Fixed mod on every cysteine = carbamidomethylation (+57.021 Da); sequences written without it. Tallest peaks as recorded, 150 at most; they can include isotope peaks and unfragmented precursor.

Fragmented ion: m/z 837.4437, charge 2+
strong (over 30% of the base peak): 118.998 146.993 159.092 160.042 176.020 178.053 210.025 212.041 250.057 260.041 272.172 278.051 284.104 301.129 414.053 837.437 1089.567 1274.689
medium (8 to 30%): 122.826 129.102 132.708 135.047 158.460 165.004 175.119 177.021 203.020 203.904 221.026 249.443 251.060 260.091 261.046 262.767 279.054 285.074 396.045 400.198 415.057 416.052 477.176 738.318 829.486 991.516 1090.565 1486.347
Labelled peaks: y1 +R = 175.119, y2 +P = 272.172, y7 = 829.486, y9 +EM = 1089.567, y11 +GK = 1274.689, b2 +WN = 301.129, b3 +V = 400.198, b2-NH3 = 284.104, precursor++ = 837.437, immonium W = 159.092, y9 M+1 = 1090.565
Hits: {"WNVGKEMNTLTKPR": "very likely, 90%"}
Error: +0.6 ppm | Explained intensity: 29% | Protein: Uncharacterized protein (LtaPh_3008400, A0A640KT07) | Location: 135-148 | Precursor neutral mass: 1672.873 Da | Stretches of unproven order: W1-N2, G4-K5, E6-M7, N8-K12

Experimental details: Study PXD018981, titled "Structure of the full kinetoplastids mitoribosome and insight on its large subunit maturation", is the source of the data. The study covers Leishmania tarentolae and Trypanosoma cruzi cruzi. Proteins precipitated in cold ammonium acetate/methanol, digested with trypsin, analysed by nanoLC-MS/MS on a Q Exactive Plus with EASY-nanoLC 1000, label-free. The peptides come from proteins digested with trypsin.